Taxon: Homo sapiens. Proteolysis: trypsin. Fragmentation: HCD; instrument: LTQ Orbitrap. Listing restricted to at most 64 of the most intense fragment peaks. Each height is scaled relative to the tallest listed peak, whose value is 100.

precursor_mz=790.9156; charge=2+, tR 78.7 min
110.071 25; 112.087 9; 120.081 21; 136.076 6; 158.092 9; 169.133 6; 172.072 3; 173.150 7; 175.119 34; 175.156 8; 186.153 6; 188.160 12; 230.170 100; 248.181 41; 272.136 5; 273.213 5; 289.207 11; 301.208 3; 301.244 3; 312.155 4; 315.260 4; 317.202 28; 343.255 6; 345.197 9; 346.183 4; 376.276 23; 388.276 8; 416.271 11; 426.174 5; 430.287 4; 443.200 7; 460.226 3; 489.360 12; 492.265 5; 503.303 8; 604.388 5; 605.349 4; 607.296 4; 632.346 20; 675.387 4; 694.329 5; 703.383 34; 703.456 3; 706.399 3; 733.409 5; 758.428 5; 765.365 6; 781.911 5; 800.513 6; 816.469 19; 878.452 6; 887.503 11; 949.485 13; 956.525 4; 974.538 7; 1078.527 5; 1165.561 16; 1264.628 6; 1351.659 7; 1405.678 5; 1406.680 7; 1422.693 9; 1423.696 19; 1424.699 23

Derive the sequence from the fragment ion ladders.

A neutral mass of 1579.817 Da follows from the precursor at m/z 790.9156 with charge 2+.

y ions, from the C-terminus, starting at water plus a proton (19.018):
y1 175.119: +156.101 = R
y3 346.183: +171.064 = possibly G + N
y4 460.226: +114.043 = N
y5 607.296: +147.070 = F
y6 694.329: +87.033 = S
y7 765.365: +71.036 = A
y8 878.452: +113.087 = L/I
y9 949.485: +71.033 = A
y10 1078.527: +129.042 = E
y11 1165.561: +87.034 = S
y12 1264.628: +99.067 = V
Remaining mass between the last y ion and MH+: 316.20 = S with the terminal +229.16

b series, N-terminal end first, starting from the mass of a proton (1.007):
b1 317.202: +316.195 = S with the terminal +229.16
b2 416.271: +99.069 = V
b3 503.303: +87.032 = S
b4 632.346: +129.043 = E
b5 703.383: +71.037 = A
b6 816.469: +113.086 = L/I
b7 887.503: +71.034 = A
b8 974.538: +87.035 = S

So far the sequence reads (tmt)-SVSEALASFN[171.064 Da]R, with masses in place of the unread parts. L = Leu or Ile.

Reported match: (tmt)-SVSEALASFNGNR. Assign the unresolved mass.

The gap of 171.064 is GN, calculated 171.064.
The whole peptide comes to 1579.816 Da, against 1579.817 measured.

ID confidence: firm
Peak annotations: 175.12 = y1 +R, 346.18 = y3 +GN, 460.23 = y4 +N, 607.30 = y5 +F, 694.33 = y6 +S, 765.37 = y7 +A, 878.45 = y8 +L, 949.49 = y9 +A, 1078.53 = y10 +E, 1165.56 = y11 +S, 1264.63 = y12 +V, 317.20 = b1 +(tmt)-S, 416.27 = b2 +V, 503.30 = b3 +S, 632.35 = b4 +E, 703.38 = b5 +A, 816.47 = b6 +L, 887.50 = b7 +A, 974.54 = b8 +S, 158.09 = y1-NH3, 272.14 = y2-NH3, 443.20 = y4-NH3, 956.53 = b8-H2O, 289.21 = a1, 388.28 = a2, 675.39 = a5, 781.91 = precursor-H2O(2+), 172.07 = int. NG, 112.09 = immonium R-NH3, 120.08 = immonium F, 230.17 = tag ion